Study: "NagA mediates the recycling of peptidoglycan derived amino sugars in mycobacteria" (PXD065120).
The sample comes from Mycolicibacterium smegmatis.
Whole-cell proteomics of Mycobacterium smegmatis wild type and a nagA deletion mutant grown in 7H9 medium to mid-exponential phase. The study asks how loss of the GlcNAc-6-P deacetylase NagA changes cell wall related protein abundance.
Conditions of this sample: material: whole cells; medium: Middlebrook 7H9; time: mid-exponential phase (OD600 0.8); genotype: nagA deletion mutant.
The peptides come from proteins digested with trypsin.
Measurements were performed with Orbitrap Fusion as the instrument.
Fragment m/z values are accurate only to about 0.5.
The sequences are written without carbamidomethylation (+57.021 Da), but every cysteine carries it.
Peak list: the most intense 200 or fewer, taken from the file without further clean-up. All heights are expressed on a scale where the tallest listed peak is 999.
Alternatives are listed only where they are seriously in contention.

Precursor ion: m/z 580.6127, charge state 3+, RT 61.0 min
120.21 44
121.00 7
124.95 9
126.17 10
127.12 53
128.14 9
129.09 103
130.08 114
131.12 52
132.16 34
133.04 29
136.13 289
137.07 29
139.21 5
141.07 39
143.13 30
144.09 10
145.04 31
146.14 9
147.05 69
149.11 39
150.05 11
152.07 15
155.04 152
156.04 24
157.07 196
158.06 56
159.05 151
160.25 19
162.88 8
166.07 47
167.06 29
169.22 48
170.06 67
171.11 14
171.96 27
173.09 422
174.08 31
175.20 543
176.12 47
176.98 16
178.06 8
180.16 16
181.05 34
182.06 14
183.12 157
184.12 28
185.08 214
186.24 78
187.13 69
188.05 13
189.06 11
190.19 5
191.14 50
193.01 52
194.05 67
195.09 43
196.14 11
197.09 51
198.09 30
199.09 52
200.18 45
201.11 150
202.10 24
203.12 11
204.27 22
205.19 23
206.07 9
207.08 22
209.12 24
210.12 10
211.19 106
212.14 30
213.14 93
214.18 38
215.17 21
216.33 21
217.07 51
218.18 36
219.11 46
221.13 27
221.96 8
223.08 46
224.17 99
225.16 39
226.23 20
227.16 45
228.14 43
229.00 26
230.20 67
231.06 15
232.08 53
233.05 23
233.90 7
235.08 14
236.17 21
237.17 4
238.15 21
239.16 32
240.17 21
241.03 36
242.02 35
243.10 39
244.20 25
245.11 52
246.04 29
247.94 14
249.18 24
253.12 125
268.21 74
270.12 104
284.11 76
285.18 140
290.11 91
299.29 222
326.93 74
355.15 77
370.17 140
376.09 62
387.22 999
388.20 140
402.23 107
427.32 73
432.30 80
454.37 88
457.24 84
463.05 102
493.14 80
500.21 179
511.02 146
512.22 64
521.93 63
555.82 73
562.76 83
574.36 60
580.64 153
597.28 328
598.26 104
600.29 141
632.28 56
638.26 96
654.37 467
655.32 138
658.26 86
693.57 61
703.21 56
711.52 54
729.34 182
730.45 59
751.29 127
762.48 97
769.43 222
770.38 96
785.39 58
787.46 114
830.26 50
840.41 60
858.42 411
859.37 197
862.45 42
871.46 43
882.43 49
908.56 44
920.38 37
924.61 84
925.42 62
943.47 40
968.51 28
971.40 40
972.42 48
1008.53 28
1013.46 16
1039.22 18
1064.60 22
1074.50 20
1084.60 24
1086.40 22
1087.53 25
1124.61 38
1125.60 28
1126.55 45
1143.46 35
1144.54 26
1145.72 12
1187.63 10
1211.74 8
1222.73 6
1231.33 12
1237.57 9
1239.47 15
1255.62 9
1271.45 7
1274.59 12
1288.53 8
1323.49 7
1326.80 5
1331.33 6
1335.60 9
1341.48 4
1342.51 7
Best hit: SLFHDEEIDGPLPDR 0.99
Modifications: none
Precursor mass error: +0.0 ppm
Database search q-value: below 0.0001
Precursor neutral mass: 1738.816 Da
Order not fixed by the main ion series: S1-L2, F3-D5
Fragment assignments: 387.22 = y3; 175.20 = y1; 654.37 = y6; 173.09 = a2; 858.42 = b7; 597.28 = y5; 299.29 = y5++; 769.43 = y7; 859.37 = b7 iso1; 157.07 = y1-H2O; 729.34 = b6; 500.21 = y4; 183.12 = b2-H2O; 201.11 = b2; 600.29 = b5; 388.20 = y3 iso1; 370.17 = y3-NH3; 655.32 = y6 iso1; 598.26 = y5 iso1; 290.11 = y2; 457.24 = a4; 730.45 = b6 iso1; 882.43 = y8; 971.40 = b8; 1143.46 = b10; 1144.54 = b10 iso1; 1086.40 = b9